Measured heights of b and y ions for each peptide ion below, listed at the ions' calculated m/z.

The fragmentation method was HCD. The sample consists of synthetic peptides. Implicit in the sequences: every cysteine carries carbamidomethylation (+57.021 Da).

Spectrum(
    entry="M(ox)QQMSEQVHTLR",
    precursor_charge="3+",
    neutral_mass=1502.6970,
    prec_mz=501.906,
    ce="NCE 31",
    mass_to_charge=np.array([175.119,263.658,276.101,288.203,313.193,377.222,389.251,404.160,441.743,485.259,526.310,535.200,550.779,558.234,614.809,622.232,625.378,665.300,678.838,751.275,753.437,879.333,882.479,969.511,978.402,1100.552]),
    height=np.array([0.43,0.32,0.31,0.18,0.11,0.07,0.57,0.18,0.16,0.64,1.00,0.07,0.45,0.02,0.10,0.03,0.33,0.01,0.02,0.02,0.23,0.02,0.10,0.22,0.01,0.08]),
    ion=["y1","y4++","b2","y2","y5++","y6++","y3","b3","y7++","y8++","y4","b4","y9++","b9++","y10++","b5","y5","b11++","y11++","b6","y6","b7","y7","y8","b8","y9"]
)

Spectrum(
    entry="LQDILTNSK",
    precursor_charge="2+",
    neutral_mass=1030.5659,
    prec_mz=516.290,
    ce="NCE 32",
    mass_to_charge=np.array([147.113,225.121,234.145,242.150,348.188,357.177,449.235,459.748,562.320,675.404,790.430,918.489]),
    height=np.array([0.42,0.29,0.08,0.77,0.22,0.24,0.30,0.02,0.40,0.25,1.00,0.14]),
    ion=["y1","y4++","y2","b2","y3","b3","y4","y8++","y5","y6","y7","y8"]
)

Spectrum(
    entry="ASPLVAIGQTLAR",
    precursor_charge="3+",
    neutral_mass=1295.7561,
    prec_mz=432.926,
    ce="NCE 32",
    mass_to_charge=np.array([159.076,175.119,180.124,246.156,256.129,359.240,369.213,460.288,468.282,521.324,539.319,569.851,588.346,645.368,652.403,758.452,829.489,928.557]),
    height=np.array([0.48,0.58,0.26,0.22,0.16,0.75,0.20,0.71,0.12,0.26,0.28,0.20,0.17,1.00,0.13,0.02,0.34,0.08]),
    ion=["b2","y1","y3++","y2","b3","y3","b4","y4","b5","y10++","b6","y11++","y5","y6","b7","y7","y8","y9"]
)

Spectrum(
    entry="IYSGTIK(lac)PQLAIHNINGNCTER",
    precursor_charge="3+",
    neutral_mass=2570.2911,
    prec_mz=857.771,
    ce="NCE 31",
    mass_to_charge=np.array([175.119,277.155,304.162,364.187,405.209,421.208,425.677,522.256,622.848,635.340,679.283,679.390,736.304,835.456,868.928,918.504,1060.567,1104.563,1199.097,1398.654]),
    height=np.array([0.38,1.00,0.09,0.17,0.15,0.04,0.04,0.21,0.01,0.03,0.08,0.02,0.05,0.09,0.31,0.01,0.01,0.19,0.02,0.03]),
    ion=["y1","b2","y2","b3","y3","b4","y7++","b5","b11++","b6","y5","b12++","y6","b7","y15++","b16++","b9","y19++","b21++","y12"]
)

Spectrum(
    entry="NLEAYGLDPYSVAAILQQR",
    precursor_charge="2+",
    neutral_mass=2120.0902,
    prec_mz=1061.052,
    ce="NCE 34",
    mass_to_charge=np.array([175.119,228.134,303.178,357.177,428.214,431.236,544.320,591.277,623.351,648.299,657.404,728.441,799.478,876.410,898.547,985.579,1148.642,1245.695,1360.722,1473.806,1530.828,1693.891,1764.928]),
    height=np.array([0.07,0.30,0.04,0.23,0.13,0.06,0.15,0.02,0.01,0.02,0.06,0.08,0.15,0.01,0.07,0.11,0.04,1.00,0.23,0.05,0.19,0.07,0.03]),
    ion=["y1","b2","y2","b3","b4","y3","y4","b5","y11++","b6","y5","y6","y7","b8","y8","y9","y10","y11","y12","y13","y14","y15","y16"]
)

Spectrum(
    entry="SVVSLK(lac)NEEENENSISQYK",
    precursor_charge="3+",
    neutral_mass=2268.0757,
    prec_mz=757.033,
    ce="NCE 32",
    mass_to_charge=np.array([147.113,187.108,286.176,310.176,373.208,420.217,438.235,486.292,525.267,594.293,606.281,686.408,725.383,735.323,800.451,839.426,892.403,929.494,948.945,968.468,1058.536,1082.511,1091.529,1187.579,1211.554,1340.596,1544.708,1583.682]),
    height=np.array([0.51,1.00,0.28,0.31,0.10,0.11,0.12,0.06,0.57,0.02,0.01,0.05,0.27,0.01,0.01,0.27,0.05,0.03,0.07,0.18,0.01,0.10,0.01,0.02,0.11,0.03,0.01,0.01]),
    ion=["y1","b2","b3","y2","b4","y7++","y3","b5","y4","b10++","y10++","b6","y6","y12++","b7","y7","y14++","b8","y15++","y8","b9","y9","y18++","b10","y10","y11","b13","y13"]
)

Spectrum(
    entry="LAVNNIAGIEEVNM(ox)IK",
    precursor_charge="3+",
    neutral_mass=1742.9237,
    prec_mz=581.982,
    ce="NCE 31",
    mass_to_charge=np.array([147.113,185.128,260.197,310.675,375.197,407.232,512.283,521.275,524.771,620.344,625.367,696.404,749.386,753.425,780.409,815.927,866.509,878.429,1048.534]),
    height=np.array([0.98,1.00,0.15,0.07,0.04,0.08,0.99,0.63,0.11,0.71,0.40,0.07,0.55,0.31,0.04,0.06,0.12,0.88,0.16]),
    ion=["y1","b2","y2","y5++","y6++","y3","b5","y4","y9++","y5","b6","b7","y6","b8","y14++","y15++","b9","y7","y9"]
)

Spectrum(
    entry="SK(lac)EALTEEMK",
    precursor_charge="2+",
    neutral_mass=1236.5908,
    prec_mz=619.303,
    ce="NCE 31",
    mass_to_charge=np.array([147.113,278.153,288.155,407.196,416.208,417.198,488.235,536.238,575.787,637.286,702.367,750.370,821.407,950.450,960.452]),
    height=np.array([0.82,0.32,1.00,0.10,0.37,0.70,0.20,0.19,0.13,0.21,0.02,0.33,0.53,0.96,0.04]),
    ion=["y1","y2","b2","y3","b7++","b3","b4","y4","y9++","y5","b6","y6","y7","y8","b8"]
)